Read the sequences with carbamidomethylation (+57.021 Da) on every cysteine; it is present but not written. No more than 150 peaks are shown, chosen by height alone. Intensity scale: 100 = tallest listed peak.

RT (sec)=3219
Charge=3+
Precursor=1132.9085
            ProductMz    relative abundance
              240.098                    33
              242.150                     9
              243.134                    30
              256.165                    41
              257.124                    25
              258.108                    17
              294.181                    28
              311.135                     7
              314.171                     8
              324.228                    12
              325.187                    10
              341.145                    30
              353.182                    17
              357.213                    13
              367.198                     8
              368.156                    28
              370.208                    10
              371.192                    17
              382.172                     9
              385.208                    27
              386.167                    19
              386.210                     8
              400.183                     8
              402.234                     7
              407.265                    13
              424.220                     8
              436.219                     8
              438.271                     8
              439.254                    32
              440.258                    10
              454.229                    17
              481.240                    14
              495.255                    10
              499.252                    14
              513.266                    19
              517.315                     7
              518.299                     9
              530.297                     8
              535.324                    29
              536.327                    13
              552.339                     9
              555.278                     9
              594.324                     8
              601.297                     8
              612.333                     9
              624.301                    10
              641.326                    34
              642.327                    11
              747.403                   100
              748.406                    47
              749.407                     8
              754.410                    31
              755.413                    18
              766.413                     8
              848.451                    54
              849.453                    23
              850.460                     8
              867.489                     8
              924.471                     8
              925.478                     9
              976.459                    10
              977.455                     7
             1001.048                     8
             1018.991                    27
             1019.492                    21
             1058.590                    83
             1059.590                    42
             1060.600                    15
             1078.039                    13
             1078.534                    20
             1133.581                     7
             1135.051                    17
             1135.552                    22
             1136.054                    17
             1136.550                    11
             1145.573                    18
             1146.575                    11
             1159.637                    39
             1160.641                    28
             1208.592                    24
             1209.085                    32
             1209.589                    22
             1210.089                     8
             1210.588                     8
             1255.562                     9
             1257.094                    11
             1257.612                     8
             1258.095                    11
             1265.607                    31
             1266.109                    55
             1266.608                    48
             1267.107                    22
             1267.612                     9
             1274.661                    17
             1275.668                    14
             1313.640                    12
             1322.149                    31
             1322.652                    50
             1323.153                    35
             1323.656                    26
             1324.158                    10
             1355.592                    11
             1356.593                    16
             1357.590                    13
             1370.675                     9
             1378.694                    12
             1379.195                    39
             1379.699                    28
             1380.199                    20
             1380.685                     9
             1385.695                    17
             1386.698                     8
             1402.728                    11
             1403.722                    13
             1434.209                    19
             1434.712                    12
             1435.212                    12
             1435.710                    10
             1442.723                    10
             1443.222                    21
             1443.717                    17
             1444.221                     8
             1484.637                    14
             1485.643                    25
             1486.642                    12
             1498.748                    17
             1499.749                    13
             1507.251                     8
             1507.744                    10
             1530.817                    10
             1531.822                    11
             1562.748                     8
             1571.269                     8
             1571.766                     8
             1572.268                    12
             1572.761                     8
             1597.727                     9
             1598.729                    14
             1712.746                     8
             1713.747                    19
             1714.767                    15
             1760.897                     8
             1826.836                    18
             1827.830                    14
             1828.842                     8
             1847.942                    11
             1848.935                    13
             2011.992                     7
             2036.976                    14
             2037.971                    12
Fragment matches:
y2 +FK	294.181
y3 +L	407.265
y4 +Q	535.324
y6 +PD	747.403
y7 +T	848.451
y9 +PI	1058.590
y10 +T	1159.637
y11 +D	1274.661
y12 +Q	1402.728
y13 +K	1530.817
y15 +TE	1760.897
y16 +S	1847.942
y16(2+)	924.471
y19(2+) +GSY	1078.039
y20(2+) +N	1135.051
y21(2+) +F	1208.592
y22(2+) +N	1265.607
y23(2+) +L	1322.149
y24(2+) +L	1378.694
y25(2+) +Q	1442.723
y27(2+) +EQ	1571.269
b3 +AAI	256.165
b4 +E	385.208
b5 +Q	513.266
b6 +Q	641.326
b7 +L	754.410
b8 +L	867.489
y4-H2O	517.315
y4-NH3	518.299
y12-NH3	1385.695
y22-NH3(2+)	1257.094
y23-NH3(2+)	1313.640
y25-NH3(2+)	1434.209
y27-NH3(2+)	1562.748
b4-H2O	367.198
b5-H2O	495.255
b6-NH3	624.301
a4	357.213
int(EQ-H2O)	240.098
int(QL)	242.150
int(IE)	243.134
int(QQ)	257.124
int(EQ)	258.108
int(AIE)	314.171
int(PDQ)	341.145
int(IEQ-H2O)	353.182
int(EQQ-H2O)	368.156
int(QQL)	370.208
int(IEQ)	371.192
int(EQQ)	386.167
int(PDQL)	454.229
int(IEQQ)	499.252
int(PDQLF)	601.297
b4 M+1	386.210
y4 M+1	536.327
b6 M+1	642.327
y6 M+1	748.406
y6 M+2	749.407
b7 M+1	755.413
y7 M+1	849.453
y7 M+2	850.460
y9 M+1	1059.590
y9 M+2	1060.600
y19(2+) M+1	1078.534
y20(2+) M+1	1135.552
y20(2+) M+2	1136.054
y20(2+) M+3	1136.550
y10 M+1	1160.641
y21(2+) M+1	1209.085
y21(2+) M+2	1209.589
y21(2+) M+3	1210.089
y22(2+) M+1	1266.109
y22(2+) M+2	1266.608
y22(2+) M+3	1267.107
y11 M+1	1275.668
y23(2+) M+1	1322.652
y23(2+) M+2	1323.153
y23(2+) M+3	1323.656
y12-NH3 M+1	1386.698
y12 M+1	1403.722
y25-NH3(2+) M+1	1434.712
y25-NH3(2+) M+2	1435.212
y25-NH3(2+) M+3	1435.710
y25(2+) M+1	1443.222
y25(2+) M+2	1443.717
y25(2+) M+3	1444.221
y13 M+1	1531.822
y27(2+) M+1	1571.766
y27(2+) M+2	1572.268
y27(2+) M+3	1572.761
y16 M+1	1848.935
Rank 1: AAIEQQLLNFNGSYSTEKQDTPITPDQLFK
Reliability: confident, 99%
Mods: none
Precursor error: +4.5 ppm
Matched intensity: 72%
From protein: Transcription termination/antitermination protein NusA (nusA, A3DE47)
Residues: 345-374
Organism: Acetivibrio thermocellus

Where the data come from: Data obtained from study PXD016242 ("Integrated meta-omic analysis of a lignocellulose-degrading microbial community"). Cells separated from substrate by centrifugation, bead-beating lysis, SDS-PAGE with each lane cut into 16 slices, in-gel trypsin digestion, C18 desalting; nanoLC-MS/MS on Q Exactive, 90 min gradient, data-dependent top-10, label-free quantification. Sample details: organism: SEM1b microbial consortium (Ruminiclostridium thermocellum, Coprothermobacter proteolyticus, Methanothermobacter thermautotrophicus and others); material: cells from culture; medium: spruce cellulose medium; time: 23 h. The digestion used trypsin. Mass spectrometer: Q Exactive. Fragmentation method: HCD.